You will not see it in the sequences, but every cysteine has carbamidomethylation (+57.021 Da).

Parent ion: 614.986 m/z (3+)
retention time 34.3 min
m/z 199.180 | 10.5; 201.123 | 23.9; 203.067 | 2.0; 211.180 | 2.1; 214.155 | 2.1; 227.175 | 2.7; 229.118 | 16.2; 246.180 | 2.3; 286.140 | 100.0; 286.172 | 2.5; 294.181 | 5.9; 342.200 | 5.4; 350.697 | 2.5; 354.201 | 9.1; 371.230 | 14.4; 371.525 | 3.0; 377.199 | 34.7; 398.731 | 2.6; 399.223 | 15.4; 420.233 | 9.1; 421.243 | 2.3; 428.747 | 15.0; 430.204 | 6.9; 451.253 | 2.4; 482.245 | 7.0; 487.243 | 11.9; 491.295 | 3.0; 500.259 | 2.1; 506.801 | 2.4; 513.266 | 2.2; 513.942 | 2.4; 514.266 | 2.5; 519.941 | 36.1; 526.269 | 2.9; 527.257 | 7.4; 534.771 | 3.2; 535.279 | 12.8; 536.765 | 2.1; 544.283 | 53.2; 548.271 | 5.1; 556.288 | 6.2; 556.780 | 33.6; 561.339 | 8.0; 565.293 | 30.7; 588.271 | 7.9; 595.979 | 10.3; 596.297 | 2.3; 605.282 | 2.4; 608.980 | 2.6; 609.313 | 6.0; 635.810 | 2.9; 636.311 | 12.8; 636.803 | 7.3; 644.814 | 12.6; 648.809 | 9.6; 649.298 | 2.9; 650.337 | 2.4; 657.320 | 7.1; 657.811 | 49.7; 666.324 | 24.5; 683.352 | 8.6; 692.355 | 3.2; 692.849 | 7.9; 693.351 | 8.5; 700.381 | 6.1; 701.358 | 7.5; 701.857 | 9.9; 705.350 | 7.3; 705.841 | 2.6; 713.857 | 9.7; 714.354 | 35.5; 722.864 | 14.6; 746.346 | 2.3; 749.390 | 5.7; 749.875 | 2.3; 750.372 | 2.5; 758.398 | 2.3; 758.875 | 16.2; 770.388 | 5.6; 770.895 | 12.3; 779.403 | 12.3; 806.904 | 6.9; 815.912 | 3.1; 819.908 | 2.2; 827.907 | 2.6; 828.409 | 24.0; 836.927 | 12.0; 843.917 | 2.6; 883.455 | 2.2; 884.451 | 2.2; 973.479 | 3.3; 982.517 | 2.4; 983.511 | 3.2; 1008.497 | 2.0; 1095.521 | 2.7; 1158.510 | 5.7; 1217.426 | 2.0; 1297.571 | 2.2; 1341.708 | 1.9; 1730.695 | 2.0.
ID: GLDLLSDSGERRPNTGR
Reliability: 0.99
Modified residues: none; Chemical formula: C74H127N27O28; Calculated mass: 1841.9344 Da; Intensity explained: 63%; Cleavages seen: 9 of 16; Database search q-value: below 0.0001; Observed mass: 1841.936 Da; Order not shown by the fragments: S6-D7, S8-E10, P13-R17
Fragment annotation:
| m/z | ion |
|---|---|
| 199.180 | LL-CO internal |
| 201.123 | LS internal |
| 203.067 | SD internal |
| 227.175 | LL internal |
| 229.118 | LD internal |
| 286.140 | b3+ |
| 342.200 | LDL internal |
| 350.697 | y6++ |
| 371.230 | a4+ |
| 399.223 | b4+ |
| 420.233 | y7-NH3++ |
| 428.747 | y7++ |
| 430.204 | y4-NH3+ |
| 513.266 | y9-NH3++ |
| 519.941 | y14+++ |
| 526.269 | y5-H2O+ |
| 527.257 | y5-NH3+ |
| 544.283 | y5+ |
| 556.288 | y10-H2O++ |
| 556.780 | y10-NH3++ |
| 565.293 | y10++ |
| 595.979 | y16+++ |
| 608.980 | precursor-H2O+++ |
| 609.313 | precursor-NH3+++ |
| 650.337 | b12++ |
| 657.320 | y12-H2O++ |
| 657.811 | y12-NH3++ |
| 666.324 | y12++ |
| 683.352 | y6-NH3+ |
| 700.381 | y6+ |
| 713.857 | y13-H2O++ |
| 722.864 | y13++ |
| 770.895 | y14-NH3++ |
| 779.403 | y14++ |
| 827.907 | y15-H2O++ |
| 828.409 | y15-NH3++ |
| 836.927 | y15++ |
| 884.451 | y16-H2O++ |

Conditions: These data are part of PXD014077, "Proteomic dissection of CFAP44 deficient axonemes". Organism: Leishmania mexicana MHOM/GT/2001/U1103. Experimental condition: strain: MHOM/GT/2001/U1103 Cas9 T7; material: flagellar skeletons (axonemes) of promastigotes; genotype: parental (Cas9 T7); extract: detergent- and salt-insoluble flagellar skeleton fraction. Enzymatic digestion was performed using trypsin. The measurements used Q Exactive as the mass spectrometer and HCD for fragmentation.